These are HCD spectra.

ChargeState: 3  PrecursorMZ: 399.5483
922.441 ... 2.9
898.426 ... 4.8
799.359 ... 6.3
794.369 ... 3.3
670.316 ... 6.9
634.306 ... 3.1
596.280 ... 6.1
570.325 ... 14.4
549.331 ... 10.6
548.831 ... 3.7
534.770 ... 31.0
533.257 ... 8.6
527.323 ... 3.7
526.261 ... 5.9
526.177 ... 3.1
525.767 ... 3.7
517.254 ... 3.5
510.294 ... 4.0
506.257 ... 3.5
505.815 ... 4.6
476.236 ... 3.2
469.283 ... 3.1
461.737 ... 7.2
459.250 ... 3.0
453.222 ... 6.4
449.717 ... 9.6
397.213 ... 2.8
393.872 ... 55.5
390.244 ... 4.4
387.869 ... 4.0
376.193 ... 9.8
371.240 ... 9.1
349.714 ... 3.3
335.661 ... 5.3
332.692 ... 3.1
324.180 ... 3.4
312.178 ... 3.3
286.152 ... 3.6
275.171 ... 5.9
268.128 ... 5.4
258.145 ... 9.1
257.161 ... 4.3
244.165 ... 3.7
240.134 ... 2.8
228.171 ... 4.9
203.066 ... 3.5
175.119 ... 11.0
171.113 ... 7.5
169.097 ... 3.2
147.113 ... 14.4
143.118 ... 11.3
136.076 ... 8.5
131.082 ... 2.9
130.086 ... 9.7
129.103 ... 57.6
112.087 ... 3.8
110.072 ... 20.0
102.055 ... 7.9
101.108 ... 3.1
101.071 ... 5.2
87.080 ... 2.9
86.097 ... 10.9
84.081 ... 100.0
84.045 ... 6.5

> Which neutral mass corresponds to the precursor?
That works out to 1195.623 Da: (m/z − 1.00728) × 3.

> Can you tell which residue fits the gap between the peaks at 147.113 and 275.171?
The match is glutamine (Q): gap 128.058, residue mass 128.059.

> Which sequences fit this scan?
  KGIVEHEEQK | confident

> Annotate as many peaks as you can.
- y1+, 147.113
- y2+, 275.171
- y4+, 533.257
- y5+, 670.316
- y5++, 335.661
- y6+, 799.359
- y7+, 898.426
- y7++, 449.717
- y8++, 506.257
- y9++, 534.770
- b5+, 527.323
- b6++, 332.692
- b7++, 397.213
- b8++, 461.737
- b9++, 525.767
- y1-H2O+, 129.103
- y1-NH3+, 130.086
- y2-H2O+, 257.161
- y2-NH3+, 258.145
- y9-NH3++, 526.261
- b2-NH3+, 169.097
- b5-NH3+, 510.294
- b6-NH3++, 324.180
- b8-NH3++, 453.222
- b9-NH3++, 517.254
- a1+, 101.108
- p-NH3+++, 393.872
- int(GI-CO), 143.118
- int(GI), 171.113
- immonium E-H2O, 84.045
- immonium K-NH3, 84.081
- immonium L/I, 86.097
- immonium Q, 101.071
- immonium E, 102.055
- immonium H, 110.072

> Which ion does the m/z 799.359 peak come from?
m/z 799.359 is assigned as y6+, that is, the last 6 residues (EHEEQK), charge 1+.

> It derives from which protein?
Splicing factor C9orf78 (C9orf78, Q9NZ63), residues 127 to 136.

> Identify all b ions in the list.
b5, b6, b7, b8 and b9.

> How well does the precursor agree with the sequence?
The calculated value is m/z 399.5472, and the resulting error is +2.8 ppm.